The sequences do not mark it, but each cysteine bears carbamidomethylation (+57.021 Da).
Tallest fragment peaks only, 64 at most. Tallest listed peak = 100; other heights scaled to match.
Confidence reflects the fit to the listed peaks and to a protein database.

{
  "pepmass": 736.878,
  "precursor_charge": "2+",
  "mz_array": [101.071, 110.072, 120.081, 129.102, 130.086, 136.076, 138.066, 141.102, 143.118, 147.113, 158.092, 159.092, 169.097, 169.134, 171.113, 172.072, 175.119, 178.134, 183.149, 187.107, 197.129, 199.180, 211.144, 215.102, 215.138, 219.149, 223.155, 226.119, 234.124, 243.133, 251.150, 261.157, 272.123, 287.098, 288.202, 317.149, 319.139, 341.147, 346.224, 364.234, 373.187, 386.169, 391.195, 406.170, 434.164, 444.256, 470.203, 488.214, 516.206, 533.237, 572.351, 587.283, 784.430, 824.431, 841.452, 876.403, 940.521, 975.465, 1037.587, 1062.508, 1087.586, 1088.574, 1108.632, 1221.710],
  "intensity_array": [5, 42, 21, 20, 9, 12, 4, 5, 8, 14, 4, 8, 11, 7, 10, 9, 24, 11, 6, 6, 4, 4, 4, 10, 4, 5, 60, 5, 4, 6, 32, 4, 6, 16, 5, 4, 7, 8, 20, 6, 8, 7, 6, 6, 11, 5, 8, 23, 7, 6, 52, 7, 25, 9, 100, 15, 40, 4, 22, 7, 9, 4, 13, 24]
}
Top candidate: VDGNFVGPDGQVLR, probability 99%
PTMs: none | Calculated monoisotopic mass: 1471.7419 Da | Bond coverage: 9 of 13 | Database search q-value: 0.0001 | Protein match: Uncharacterized protein (NCU08959, Q7S797) | Position in protein: 222-235 | Protein's organism: Neurospora crassa | Residues the ladder does not order: V1-D2, P8-D9, G10-V12
Ion assignments:
- y1+ +R, 175.119
- y2+ +L, 288.202
- y5+ +GQV, 572.351
- y7+ +PD, 784.430
- y8+ +G, 841.452
- y9+ +V, 940.521
- y10+ +F, 1087.586
- b2+ +VD, 215.102
- b3+ +G, 272.123
- b4+ +N, 386.169
- b5+ +F, 533.237
- y1-NH3+, 158.092
- y8-NH3+, 824.431
- b5-NH3+, 516.206
- a2+, 187.107
- internal DGN, 287.098
- internal GNF, 319.139
- internal DGNF, 434.164
- Imm-Q, 101.071
- Imm-F, 120.081

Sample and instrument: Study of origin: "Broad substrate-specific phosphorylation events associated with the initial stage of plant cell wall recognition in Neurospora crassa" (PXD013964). The sample analysed here came from Neurospora crassa. Mycelia lysed, reduced, alkylated, trypsin digested, C18 desalted; 200 µg peptides enriched for phosphopeptides by Fe3+-NTA IMAC; label-free LC-MS/MS on Q Exactive (HF) for global and phospho-proteome. Sample conditions: strain: FGSC 2489; genotype: wild type; medium: Vogel's salts, pre-grown on 2% sucrose; treatment: glucomannodextrins; dose: 2 mM; time: 2 minute. The protein sample was treated with trypsin for digestion.